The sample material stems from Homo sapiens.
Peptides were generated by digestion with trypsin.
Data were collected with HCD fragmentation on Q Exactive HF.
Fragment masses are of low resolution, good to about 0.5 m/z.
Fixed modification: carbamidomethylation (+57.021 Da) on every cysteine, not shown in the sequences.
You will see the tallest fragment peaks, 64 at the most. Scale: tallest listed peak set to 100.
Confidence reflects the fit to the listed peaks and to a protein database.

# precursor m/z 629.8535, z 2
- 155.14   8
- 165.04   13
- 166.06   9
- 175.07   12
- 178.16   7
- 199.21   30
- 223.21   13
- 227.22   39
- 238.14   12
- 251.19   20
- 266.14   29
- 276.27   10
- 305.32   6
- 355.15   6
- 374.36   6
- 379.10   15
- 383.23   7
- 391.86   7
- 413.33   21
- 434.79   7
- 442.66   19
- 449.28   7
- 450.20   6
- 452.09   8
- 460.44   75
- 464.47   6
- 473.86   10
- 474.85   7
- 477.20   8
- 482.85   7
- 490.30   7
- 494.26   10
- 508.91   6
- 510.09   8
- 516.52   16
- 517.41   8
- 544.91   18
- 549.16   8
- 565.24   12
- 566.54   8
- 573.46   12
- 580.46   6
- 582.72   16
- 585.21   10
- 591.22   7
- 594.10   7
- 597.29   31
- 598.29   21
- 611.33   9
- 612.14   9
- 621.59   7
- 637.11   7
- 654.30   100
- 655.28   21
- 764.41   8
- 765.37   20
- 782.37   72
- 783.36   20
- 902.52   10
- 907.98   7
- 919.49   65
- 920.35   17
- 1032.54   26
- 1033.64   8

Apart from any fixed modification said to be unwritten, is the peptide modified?
Nope.

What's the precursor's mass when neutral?
1257.692 Da = 2 × (m/z − 1.00728).

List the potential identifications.
LLIHQGPSHTR
Certainty: 0.99

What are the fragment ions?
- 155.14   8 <?>
- 165.04   13 <?>
- 166.06   9 <?>
- 175.07   12 <y_1+>
- 178.16   7 <?>
- 199.21   30 <a_2+>
- 223.21   13 <?>
- 227.22   39 <b_2+>
- 238.14   12 <?>
- 251.19   20 <?>
- 266.14   29 <?>
- 276.27   10 <y_2+>
- 305.32   6 <?>
- 355.15   6 <?>
- 374.36   6 <?>
- 379.10   15 <?>
- 383.23   7 <?>
- 391.86   7 <y_7++>
- 413.33   21 <y_3+>
- 434.79   7 <?>
- 442.66   19 <?>
- 449.28   7 <a_4+>
- 450.20   6 <?>
- 452.09   8 <?>
- 460.44   75 <y_8++>
- 464.47   6 <?>
- 473.86   10 <?>
- 474.85   7 <?>
- 477.20   8 <b_4+>
- 482.85   7 <?>
- 490.30   7 <?>
- 494.26   10 <?>
- 508.91   6 <?>
- 510.09   8 <?>
- 516.52   16 <?>
- 517.41   8 <?>
- 544.91   18 <?>
- 549.16   8 <?>
- 565.24   12 <?>
- 566.54   8 <?>
- 573.46   12 <y_10++>
- 580.46   6 <?>
- 582.72   16 <?>
- 585.21   10 <?>
- 591.22   7 <?>
- 594.10   7 <?>
- 597.29   31 <y_5+>
- 598.29   21 <?>
- 611.33   9 <?>
- 612.14   9 <?>
- 621.59   7 <?>
- 637.11   7 <?>
- 654.30   100 <y_6+>
- 655.28   21 <y_6+ isotope>
- 764.41   8 <y_7-H2O+>
- 765.37   20 <y_7-NH3+>
- 782.37   72 <y_7+>
- 783.36   20 <y_7+ isotope>
- 902.52   10 <?>
- 907.98   7 <?>
- 919.49   65 <y_8+>
- 920.35   17 <y_8+ isotope>
- 1032.54   26 <y_9+>
- 1033.64   8 <y_9+ isotope>

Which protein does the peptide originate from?
Ankyrin repeat and SAM domain-containing protein 1A (ANKS1A, Q92625), residues 131 to 141.

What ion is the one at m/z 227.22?
m/z 227.22 = b_2+; the first 2 residues (LL), charge 1+.